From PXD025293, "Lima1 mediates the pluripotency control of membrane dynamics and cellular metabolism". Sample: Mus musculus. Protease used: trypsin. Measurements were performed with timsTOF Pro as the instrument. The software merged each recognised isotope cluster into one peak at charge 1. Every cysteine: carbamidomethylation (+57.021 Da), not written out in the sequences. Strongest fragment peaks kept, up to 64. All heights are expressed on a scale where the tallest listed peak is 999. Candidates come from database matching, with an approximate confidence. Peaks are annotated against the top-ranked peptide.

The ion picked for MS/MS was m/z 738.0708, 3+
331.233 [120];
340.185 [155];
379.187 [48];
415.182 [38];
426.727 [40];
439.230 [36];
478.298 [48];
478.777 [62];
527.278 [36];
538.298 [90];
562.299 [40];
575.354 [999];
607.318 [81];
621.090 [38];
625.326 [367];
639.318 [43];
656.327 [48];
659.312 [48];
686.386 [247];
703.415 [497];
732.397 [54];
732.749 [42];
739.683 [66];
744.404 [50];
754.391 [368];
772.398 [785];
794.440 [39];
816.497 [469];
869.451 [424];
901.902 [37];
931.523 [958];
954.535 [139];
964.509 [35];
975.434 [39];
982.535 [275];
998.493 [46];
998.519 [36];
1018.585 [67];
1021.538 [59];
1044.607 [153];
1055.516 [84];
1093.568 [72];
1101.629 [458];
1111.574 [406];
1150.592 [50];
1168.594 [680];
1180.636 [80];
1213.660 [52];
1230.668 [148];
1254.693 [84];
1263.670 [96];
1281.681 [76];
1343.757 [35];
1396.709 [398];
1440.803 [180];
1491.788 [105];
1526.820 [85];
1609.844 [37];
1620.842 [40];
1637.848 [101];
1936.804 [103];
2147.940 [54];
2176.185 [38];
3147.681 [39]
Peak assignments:
y3: 331.233
y4: 478.298
y5: 575.354
y6: 703.415
y7: 816.497
y8: 931.523
y9: 1044.607
y10: 1101.629
y11: 1230.668
y12: 1343.757
y13: 1440.803
y14^2: 794.440
b4: 439.230
b5: 538.298
b6: 625.326
b7: 772.398
b8: 869.451
b9: 982.535
b10: 1111.574
b11: 1168.594
b12: 1281.681
b13: 1396.709
b15: 1637.848
y6-NH3: 686.386
b6-H2O: 607.318
b7-H2O: 754.391
b10-H2O: 1093.568
b11-H2O: 1150.592
b12-H2O: 1263.670
b14-H2O: 1491.788
a7: 744.404
a9: 954.535
p-NH3^3: 732.397
int PLE: 340.185
int EGLD: 415.182
Ranked matches:
#1 ISTHVSFPLEGLDLQPFLAK 99%
Molecular formula: C104H162N24O29
Monoisotopic mass: 2211.1940 Da
Mass error: -1.5 ppm
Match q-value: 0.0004
Observed mass: 2211.191 Da
Residues the ladder does not order: I1-H4, L18-K20